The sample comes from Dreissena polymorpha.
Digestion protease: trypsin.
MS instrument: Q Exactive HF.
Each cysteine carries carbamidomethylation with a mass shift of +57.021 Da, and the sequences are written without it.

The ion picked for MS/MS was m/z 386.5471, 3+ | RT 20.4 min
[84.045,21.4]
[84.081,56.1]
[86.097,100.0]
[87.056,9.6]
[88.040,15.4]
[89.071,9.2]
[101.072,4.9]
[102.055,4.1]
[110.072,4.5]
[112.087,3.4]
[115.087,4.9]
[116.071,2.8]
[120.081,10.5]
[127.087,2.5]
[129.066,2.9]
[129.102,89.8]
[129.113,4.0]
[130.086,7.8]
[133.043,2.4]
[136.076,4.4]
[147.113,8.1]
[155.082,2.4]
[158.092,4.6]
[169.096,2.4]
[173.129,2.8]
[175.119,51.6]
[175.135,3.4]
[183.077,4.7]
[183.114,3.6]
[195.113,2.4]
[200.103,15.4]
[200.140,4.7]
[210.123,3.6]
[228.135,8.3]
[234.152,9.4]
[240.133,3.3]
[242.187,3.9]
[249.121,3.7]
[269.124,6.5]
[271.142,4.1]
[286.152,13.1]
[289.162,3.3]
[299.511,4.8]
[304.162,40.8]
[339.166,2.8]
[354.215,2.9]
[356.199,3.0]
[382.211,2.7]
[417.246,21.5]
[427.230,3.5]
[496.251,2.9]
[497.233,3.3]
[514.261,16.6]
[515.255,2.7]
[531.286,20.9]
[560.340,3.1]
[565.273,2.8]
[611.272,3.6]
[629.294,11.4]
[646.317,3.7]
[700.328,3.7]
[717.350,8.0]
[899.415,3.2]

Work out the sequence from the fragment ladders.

The precursor is at m/z 386.5471, its charge is 3+, and its neutral mass is 1156.619 Da.

We read the y series from the C-terminus, starting from water plus a proton (19.018):
y1 175.119: +156.101 = R
y2 304.162: +129.043 = E
y3 417.246: +113.084 = L/I
y4 531.286: +114.040 = N
y5 646.317: +115.031 = D
y6 717.350: +71.033 = A
MH+ minus the last y ion: 440.28 = an unassigned stretch

So far the sequence reads {440.28}ADNLER, with masses in place of the unread parts. Leu and Ile weigh the same, so both are written L.

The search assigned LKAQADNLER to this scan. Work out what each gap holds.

The gap of 440.28 is LKAQ, calculated 440.275.
Whole peptide: calculated 1156.620 Da, measured 1156.619.

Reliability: near certain
Assigned peaks: 86.097: imm. L/I | 84.081: imm. K-NH3 | 175.119: y1 | 304.162: y2 | 417.246: y3 | 84.045: imm. E-H2O | 531.286: y4 | 514.261: y4-NH3 | 88.040: imm. D | 200.103: internal AQ | 286.152: y2-H2O | 629.294: y5-NH3 | 87.056: imm. N | 228.135: internal NL | 717.350: y6 | 101.072: imm. Q | 200.140: internal KA | 158.092: y1-NH3 | 102.055: imm. E | 271.142: internal AQA | 129.113: imm. R | 242.187: b2 | 646.317: y5 | 700.328: y6-NH3 | 112.087: imm. R-NH3 | 899.415: y8-NH3